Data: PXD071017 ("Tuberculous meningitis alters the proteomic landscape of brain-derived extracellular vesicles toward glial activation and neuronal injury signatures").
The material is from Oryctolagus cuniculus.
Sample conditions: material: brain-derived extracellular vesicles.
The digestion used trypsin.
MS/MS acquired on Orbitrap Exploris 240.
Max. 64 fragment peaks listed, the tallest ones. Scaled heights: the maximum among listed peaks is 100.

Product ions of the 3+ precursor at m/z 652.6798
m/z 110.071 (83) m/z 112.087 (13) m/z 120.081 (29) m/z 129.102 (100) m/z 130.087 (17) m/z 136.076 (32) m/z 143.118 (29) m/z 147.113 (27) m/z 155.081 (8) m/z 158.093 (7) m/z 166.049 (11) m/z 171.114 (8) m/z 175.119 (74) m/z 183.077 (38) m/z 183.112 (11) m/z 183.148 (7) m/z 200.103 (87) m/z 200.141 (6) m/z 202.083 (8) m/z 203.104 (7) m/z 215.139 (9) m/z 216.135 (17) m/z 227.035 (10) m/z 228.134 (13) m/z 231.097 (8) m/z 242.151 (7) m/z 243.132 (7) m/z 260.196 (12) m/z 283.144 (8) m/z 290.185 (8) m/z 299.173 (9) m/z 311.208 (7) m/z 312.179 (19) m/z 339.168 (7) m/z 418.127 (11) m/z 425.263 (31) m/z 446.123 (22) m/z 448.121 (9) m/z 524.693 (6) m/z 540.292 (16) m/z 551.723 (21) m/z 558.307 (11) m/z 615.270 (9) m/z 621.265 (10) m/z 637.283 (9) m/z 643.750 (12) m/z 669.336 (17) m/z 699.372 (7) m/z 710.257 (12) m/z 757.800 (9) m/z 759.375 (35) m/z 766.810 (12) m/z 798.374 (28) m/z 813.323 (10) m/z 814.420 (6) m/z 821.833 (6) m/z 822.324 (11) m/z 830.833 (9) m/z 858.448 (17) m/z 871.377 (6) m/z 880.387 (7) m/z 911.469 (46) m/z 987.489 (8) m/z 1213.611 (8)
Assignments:
147.113 y1 +K
260.196 y2 +L
1213.611 y11
699.372 y13^2 +AI
814.420 y15^2 +ET
216.135 b2 +SK
129.102 y1-H2O
130.087 y1-NH3
311.208 b3-H2O
110.071 imm H
Proposed peptide: SKLETAIASHQQAMAELK
Posterior probability: 0.90
Modifications: none; Molecular formula: C83H142N24O28S; Theoretical neutral mass: 1955.0146 Da; Error: +1.5 ppm; Intensity explained: 24%; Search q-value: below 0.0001; Species: Oryctolagus cuniculus